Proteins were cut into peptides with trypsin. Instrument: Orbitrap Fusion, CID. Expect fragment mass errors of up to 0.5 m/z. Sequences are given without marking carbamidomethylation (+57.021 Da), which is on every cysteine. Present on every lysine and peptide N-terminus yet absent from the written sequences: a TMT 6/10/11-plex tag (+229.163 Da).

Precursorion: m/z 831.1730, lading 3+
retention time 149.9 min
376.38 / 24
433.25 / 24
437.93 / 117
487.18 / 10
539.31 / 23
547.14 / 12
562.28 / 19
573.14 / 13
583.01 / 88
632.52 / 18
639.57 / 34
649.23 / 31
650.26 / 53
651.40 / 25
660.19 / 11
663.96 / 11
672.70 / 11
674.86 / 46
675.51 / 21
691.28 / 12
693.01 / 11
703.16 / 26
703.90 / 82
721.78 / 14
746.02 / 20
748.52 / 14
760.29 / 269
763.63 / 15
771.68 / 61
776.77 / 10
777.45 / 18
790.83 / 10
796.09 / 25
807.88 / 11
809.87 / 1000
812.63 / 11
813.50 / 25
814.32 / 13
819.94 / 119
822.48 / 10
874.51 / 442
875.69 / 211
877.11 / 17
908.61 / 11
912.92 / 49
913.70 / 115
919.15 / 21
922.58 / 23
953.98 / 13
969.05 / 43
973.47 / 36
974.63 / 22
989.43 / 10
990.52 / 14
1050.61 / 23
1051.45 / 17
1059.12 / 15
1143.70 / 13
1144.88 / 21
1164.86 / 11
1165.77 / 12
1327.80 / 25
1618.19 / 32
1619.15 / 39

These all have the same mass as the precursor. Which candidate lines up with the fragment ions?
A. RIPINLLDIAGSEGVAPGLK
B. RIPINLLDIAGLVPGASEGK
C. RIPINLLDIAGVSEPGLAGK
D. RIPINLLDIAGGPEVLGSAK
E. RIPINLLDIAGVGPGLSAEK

B

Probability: 99%
Identified fragments:
376.38 y1
433.25 y2
649.23 y4
874.51 y7
437.93 y7++
973.47 y8
1143.70 y10
1327.80 y12
583.01 b8++
639.57 b9++
674.86 b10++
703.90 b11++
1618.19 b13
809.87 b13++
760.29 b12++ or y6-NH3
875.69 y7 M+1
974.63 y8 M+1
1619.15 b13 M+1